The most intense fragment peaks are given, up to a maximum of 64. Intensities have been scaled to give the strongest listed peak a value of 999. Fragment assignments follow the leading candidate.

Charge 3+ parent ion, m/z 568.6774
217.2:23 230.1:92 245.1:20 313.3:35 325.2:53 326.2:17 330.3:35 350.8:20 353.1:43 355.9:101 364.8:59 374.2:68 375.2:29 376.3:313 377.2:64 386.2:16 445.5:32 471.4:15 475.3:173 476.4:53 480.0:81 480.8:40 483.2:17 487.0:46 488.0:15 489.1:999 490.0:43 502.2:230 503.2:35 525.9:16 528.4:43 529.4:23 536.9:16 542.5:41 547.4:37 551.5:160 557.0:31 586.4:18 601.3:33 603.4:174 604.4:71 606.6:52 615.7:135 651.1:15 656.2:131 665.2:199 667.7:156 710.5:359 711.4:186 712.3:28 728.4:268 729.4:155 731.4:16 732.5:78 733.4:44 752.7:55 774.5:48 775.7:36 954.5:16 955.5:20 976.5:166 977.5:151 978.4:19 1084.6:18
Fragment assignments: 376.3 y1 +K(tmt), 475.3 y2 +V, 603.4 y3 +Q, 732.5 y4 +E, 976.5 y6 +PF, 489.1 y6(2+), 667.7 y7(2+) +K(tmt), 752.7 y9(2+) +GL, 502.2 y9(3+), 728.4 b5, 364.8 b5(2+), 551.5 b8(2+) +PFE, 615.7 b9(2+) +Q, 665.2 b10(2+) +V, 480.0 y6-H2O(2+), 353.1 b4-H2O, 710.5 b5-H2O, 355.9 b5-H2O(2+), 230.1 a3, 377.2 y1 iso1, 476.4 y2 iso1, 604.4 y3 iso1, 711.4 b5-H2O iso1, 729.4 b5 iso1, 733.4 y4 iso1
Top candidate: EAGLK(tmt)PFEQVK(tmt)
Chance of being right: 99%
Mods: a TMT 6/10/11-plex tag on K5 and a TMT 6/10/11-plex tag on K11
Formula: C73[13C]8H132N16[15N]2O21
Bonds covered: 7 of 10
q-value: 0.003
Protein match: Long-chain-fatty-acid--CoA ligase 1 (Acsl1, P41216)
Taxon: Mus musculus
Stretches of unproven order: E1-A2, G3-L4, P6-F7

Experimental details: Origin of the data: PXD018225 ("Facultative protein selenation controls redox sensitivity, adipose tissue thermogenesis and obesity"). The sample under study is from Mus musculus. Proteolytic enzyme: trypsin. Fragmentation: CID; instrument: LTQ Orbitrap Velos. Fragment m/z values are accurate only to about 0.5.